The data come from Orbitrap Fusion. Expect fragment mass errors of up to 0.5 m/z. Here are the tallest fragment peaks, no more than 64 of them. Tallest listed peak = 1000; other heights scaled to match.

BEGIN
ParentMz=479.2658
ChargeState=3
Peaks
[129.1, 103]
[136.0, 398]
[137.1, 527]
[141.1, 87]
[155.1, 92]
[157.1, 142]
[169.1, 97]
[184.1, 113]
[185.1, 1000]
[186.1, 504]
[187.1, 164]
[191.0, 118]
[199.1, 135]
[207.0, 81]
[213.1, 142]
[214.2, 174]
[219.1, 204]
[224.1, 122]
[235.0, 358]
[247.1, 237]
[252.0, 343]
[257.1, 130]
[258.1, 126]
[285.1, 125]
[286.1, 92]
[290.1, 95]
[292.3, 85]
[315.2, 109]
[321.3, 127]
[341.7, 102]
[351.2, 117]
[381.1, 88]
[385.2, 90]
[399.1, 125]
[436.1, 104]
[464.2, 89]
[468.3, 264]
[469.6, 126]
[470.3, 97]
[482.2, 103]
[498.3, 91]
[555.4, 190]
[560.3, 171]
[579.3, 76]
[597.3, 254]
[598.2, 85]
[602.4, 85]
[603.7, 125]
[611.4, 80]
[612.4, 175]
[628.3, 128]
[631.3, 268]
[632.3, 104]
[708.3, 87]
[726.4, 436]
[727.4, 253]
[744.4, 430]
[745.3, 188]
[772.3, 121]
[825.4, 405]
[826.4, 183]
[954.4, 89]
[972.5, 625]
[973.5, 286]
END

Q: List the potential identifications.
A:
1) LVNHFVEEFK[Label:13C(6)15N(2)]R[Label:13C(6)15N(4)] - 99%

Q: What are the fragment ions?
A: {"y1 or a2": 185.1, "b2": 213.1, "y2": 321.3, "b4": 464.2, "y3": 468.3, "y8^2": 555.4, "y4-18": 579.3, "y4": 597.3, "y4 iso1": 598.2, "b5": 611.4, "y9^2": 612.4, "y5": 726.4, "y5 iso1": 727.4, "y6": 825.4, "y6 iso1": 826.4, "y7": 972.5, "y7 iso1": 973.5}

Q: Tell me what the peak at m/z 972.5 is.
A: m/z 972.5, ion y7, the last 7 residues (FVEEFKR), charge 1+.

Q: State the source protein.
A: Heat shock 70 kDa protein 1A (HSPA1A, P0DMV8), residues 237 to 247 (not unique: other genes encoding it, 1).